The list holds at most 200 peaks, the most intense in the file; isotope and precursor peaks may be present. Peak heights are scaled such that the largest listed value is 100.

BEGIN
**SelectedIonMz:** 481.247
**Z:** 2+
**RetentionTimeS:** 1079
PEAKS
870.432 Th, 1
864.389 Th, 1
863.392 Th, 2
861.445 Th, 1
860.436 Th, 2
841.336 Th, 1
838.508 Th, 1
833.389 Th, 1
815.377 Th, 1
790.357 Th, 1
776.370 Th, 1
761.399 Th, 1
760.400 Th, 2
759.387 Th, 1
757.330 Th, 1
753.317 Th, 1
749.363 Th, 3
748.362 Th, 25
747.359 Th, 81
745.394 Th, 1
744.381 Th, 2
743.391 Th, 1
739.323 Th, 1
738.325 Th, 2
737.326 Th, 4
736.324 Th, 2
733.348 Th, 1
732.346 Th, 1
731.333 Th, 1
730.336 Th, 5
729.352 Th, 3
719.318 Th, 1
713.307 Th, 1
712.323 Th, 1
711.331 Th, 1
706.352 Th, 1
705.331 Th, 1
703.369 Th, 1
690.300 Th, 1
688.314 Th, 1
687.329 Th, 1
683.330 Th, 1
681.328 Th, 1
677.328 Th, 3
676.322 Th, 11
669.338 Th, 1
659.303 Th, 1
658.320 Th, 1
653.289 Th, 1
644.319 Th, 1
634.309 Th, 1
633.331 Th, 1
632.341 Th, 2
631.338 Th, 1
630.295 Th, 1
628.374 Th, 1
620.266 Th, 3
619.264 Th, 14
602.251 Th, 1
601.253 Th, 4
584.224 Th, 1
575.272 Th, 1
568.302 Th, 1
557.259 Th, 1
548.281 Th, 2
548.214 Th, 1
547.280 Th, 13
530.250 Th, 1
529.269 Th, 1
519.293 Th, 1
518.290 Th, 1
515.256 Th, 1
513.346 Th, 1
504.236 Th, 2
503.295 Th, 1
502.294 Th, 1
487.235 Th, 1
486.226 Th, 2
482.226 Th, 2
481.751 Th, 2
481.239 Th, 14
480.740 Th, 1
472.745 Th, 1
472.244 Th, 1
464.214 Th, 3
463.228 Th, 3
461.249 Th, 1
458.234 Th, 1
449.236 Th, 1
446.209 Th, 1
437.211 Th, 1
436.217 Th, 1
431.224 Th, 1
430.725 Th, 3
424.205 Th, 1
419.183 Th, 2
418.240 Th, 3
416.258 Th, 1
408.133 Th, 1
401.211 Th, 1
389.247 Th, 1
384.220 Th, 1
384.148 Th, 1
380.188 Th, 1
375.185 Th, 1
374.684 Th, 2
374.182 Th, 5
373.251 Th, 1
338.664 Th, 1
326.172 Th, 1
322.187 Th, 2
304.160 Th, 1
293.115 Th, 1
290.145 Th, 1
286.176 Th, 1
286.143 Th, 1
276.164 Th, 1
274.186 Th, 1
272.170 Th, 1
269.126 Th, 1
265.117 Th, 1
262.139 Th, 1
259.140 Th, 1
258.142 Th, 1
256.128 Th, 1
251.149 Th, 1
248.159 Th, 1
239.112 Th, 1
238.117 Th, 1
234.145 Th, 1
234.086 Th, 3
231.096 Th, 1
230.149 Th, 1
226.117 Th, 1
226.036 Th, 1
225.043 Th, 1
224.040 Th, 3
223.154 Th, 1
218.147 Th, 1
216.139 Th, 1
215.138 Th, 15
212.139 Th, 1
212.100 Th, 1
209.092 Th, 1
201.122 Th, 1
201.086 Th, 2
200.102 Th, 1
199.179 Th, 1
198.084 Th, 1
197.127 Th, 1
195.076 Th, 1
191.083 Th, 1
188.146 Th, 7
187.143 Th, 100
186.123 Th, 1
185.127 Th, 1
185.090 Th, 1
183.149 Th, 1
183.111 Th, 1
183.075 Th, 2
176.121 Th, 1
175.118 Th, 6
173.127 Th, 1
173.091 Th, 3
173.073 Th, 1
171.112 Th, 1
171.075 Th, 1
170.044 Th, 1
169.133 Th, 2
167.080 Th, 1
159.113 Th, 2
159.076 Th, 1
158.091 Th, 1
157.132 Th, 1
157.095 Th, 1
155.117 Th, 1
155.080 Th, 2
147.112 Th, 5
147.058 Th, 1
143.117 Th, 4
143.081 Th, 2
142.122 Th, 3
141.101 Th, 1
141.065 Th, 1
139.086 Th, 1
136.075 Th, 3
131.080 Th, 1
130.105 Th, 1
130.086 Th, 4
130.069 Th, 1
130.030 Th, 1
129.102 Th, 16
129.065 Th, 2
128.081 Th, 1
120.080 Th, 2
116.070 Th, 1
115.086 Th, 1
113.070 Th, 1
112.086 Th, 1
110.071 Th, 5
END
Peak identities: 147.112 (y1 +K), 262.139 (y2 +D), 418.240 (y3 +R), 547.280 (y4 +E), 676.322 (y5 +E), 338.664 (y5^2), 747.359 (y6 +A), 374.182 (y6^2), 860.436 (y7 +I), 430.725 (y7^2), 215.138 (b2 +TI), 286.176 (b3 +A), 815.377 (b7), 129.102 (y1-H2O), 130.086 (y1-NH3), 401.211 (y3-NH3), 529.269 (y4-H2O), 530.250 (y4-NH3), 729.352 (y6-H2O), 730.336 (y6-NH3), 197.127 (b2-H2O), 683.330 (b6-NH3), 187.143 (a2), 472.244 (precursor-H2O^2), 157.132 (internal IA-CO), 173.091 (internal AE-CO), 183.075 (internal AE-H2O), 185.127 (internal IA), 201.086 (internal AE), 486.226 (internal AEER), 112.086 (imm(R-NH3)), 188.146 (a2 M+1), 216.139 (b2 M+1), 374.684 (y6^2 M+1), 375.185 (y6^2 M+2), 431.224 (y7^2 M+1), 472.745 (precursor-H2O^2 M+1), 548.281 (y4 M+1), 677.328 (y5 M+1), 731.333 (y6-NH3 M+1), 748.362 (y6 M+1), 749.363 (y6 M+2), 861.445 (y7 M+1)
Shortlist:
1. TIAEERDK (confidence 0.99)
Molecular formula: C39H68N12O16; Theoretical neutral mass: 960.4876 Da; Explained intensity: 64%; Bond coverage: 7 of 7; Cleavage: one end was not made by the enzyme; Order taken from the database: none

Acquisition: Sampled organism(s): Homo sapiens. The sample: strain: A549; material: cell lysate immunoprecipitate; extract: anti-FLAG immunoprecipitation. The digest was prepared with trypsin. The instrument was Orbitrap Exploris 480, and the fragmentation method was HCD.